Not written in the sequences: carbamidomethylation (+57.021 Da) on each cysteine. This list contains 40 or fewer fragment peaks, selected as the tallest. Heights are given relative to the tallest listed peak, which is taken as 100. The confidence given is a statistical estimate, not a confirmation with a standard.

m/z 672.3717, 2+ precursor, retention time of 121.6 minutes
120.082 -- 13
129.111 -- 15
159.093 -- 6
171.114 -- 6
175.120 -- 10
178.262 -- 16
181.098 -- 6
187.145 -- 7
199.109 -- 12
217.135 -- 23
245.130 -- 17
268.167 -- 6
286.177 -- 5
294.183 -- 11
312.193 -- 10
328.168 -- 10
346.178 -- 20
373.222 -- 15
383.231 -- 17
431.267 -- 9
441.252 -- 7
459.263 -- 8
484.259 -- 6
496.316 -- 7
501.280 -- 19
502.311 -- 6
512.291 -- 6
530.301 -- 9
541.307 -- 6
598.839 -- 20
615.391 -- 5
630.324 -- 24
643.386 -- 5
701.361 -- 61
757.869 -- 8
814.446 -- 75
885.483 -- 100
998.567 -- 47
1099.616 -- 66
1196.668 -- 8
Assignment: FPTLALAEQPTR
Confidence in the match: 0.99
Modifications: none; Mass error: +3.2 ppm; Explained intensity: 92%; Protein's organism: Rhizobium etli; Order taken from the database: P10-T11
Identified fragments:
m/z 120.08: F immonium
m/z 171.11: internal PT-CO
m/z 175.12: y1+
m/z 181.10: internal PT-H2O
m/z 199.11: internal PT
m/z 217.14: a2+
m/z 245.13: b2+
m/z 268.17: internal TLA-H2O
m/z 286.18: internal TLA
m/z 294.18: internal PTL-H2O
m/z 312.19: internal PTL
m/z 328.17: b3-H2O+
m/z 346.18: b3+
m/z 373.22: y3+
m/z 383.23: internal PTLA
m/z 431.27: a4+
m/z 441.25: b4-H2O+
m/z 459.26: b4+
m/z 484.26: y4-NH3+
m/z 496.32: internal PTLAL
m/z 501.28: y4+
m/z 512.29: b5-H2O+
m/z 530.30: b5+
m/z 541.31: y10-H2O++
m/z 598.84: y11++
m/z 615.39: a6+
m/z 630.32: y5+
m/z 643.39: b6+
m/z 701.36: y6+
m/z 814.45: y7+
m/z 885.48: y8+
m/z 998.57: y9+
m/z 1099.62: y10+
m/z 1196.67: y11+

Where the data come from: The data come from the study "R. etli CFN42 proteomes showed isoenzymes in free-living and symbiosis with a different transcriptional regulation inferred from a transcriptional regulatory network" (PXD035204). The sample was taken from Rhizobium etli CFN 42. Protein cleavage by trypsin. Instrument = LTQ; fragmentation = HCD.